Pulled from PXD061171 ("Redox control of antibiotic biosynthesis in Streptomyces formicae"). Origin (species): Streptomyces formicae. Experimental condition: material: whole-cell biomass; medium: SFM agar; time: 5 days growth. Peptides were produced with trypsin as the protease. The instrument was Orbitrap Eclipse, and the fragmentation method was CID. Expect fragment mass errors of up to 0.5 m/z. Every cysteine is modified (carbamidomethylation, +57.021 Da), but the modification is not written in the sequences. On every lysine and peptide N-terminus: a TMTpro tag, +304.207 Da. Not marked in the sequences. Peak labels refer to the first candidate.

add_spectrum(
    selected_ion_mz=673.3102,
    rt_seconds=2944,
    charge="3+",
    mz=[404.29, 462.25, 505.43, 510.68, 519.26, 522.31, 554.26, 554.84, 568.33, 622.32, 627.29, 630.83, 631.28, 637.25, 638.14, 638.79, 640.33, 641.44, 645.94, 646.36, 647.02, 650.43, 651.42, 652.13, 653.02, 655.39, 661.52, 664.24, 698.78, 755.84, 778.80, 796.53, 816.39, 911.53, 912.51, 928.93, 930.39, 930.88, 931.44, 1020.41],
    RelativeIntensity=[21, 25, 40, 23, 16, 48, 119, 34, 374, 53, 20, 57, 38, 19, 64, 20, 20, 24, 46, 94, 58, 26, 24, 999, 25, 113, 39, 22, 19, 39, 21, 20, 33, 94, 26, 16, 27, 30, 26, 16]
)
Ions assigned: 462.25 [y3 +WTR], 622.32 [y4 +C], 816.39 [y6 +GH], 1020.41 [y8 +GM(ox)], 510.68 [y8++], 554.26 [y9++ +S], 404.29 [b1 +V], 505.43 [b2 +T], 796.53 [b4 +YQ], 911.53 [b5 +D], 778.80 [b11++], 650.43 [b3-H2O], 912.51 [b5 isotope]
Leading candidate: VTYQDSGM(ox)GHCWTR
Certainty: 90%
PTMs: oxidation on M8
Error: -0.9 ppm
Share of listed intensity explained: 18%
Protein: Secreted protein (KY5_7200, A0A291QKX4)
Taxon: Streptomyces formicae